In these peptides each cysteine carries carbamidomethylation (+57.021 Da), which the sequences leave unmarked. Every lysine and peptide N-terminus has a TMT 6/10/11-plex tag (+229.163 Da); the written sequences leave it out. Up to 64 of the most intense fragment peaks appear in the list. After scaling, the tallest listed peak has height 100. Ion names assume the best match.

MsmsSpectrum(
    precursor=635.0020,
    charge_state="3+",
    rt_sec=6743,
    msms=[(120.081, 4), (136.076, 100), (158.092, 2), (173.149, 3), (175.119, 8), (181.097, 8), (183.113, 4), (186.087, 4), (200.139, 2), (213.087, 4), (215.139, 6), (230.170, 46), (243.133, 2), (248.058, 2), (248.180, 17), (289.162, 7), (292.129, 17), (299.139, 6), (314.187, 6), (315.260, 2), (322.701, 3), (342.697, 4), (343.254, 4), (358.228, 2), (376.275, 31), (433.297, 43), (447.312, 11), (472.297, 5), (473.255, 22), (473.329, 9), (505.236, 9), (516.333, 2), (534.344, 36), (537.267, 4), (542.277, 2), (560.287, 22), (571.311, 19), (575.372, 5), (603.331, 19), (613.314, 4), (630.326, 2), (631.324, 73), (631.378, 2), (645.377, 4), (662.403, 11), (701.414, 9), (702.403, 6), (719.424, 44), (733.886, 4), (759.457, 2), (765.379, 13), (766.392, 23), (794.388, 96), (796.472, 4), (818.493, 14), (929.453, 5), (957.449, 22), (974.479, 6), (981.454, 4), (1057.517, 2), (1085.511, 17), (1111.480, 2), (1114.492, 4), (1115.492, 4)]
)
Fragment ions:
- 136.076: Imm-Y
- 794.388: b6
- 631.324: b5
- 230.170: tag ion
- 719.424: y5
- 433.297: y2
- 534.344: y3
- 376.275: y1
- 766.392: a6
- 473.255: b3
- 560.287: b4
- 957.449: b7
- 603.331: a5
- 292.129: int. YQ
- 1085.511: b8
- 818.493: y6
- 662.403: y4
- 701.414: y5-H2O
- 702.403: y5-NH3
- 929.453: a7
- 613.314: b5-H2O
- 645.377: y4-NH3
- 186.087: int. GQ
- 322.701: y4-H2O(2+)
- 516.333: y3-H2O
- 1057.517: a8
- 158.092: int. GQ-CO
- 358.228: b2
- 542.277: b4-H2O
Proposed peptide: GADSAYYQVGQTGK (near certain)
PTMs: only the fixed ones; Monoisotopic mass: 1901.9889 Da; Precursor mass error: -2.5 ppm; Intensity explained: 78%; Protein match: 1-phosphatidylinositol 3-phosphate 5-kinase (PIKFYVE, Q9Y2I7); Order not shown by the fragments: G1-A2

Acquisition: The sample originates from Homo sapiens. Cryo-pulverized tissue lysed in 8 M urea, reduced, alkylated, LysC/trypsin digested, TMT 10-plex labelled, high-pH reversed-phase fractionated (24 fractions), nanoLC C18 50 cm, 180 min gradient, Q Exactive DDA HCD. Cleaved with trypsin. Tandem mass spectra were obtained on Q Exactive by means of HCD fragmentation.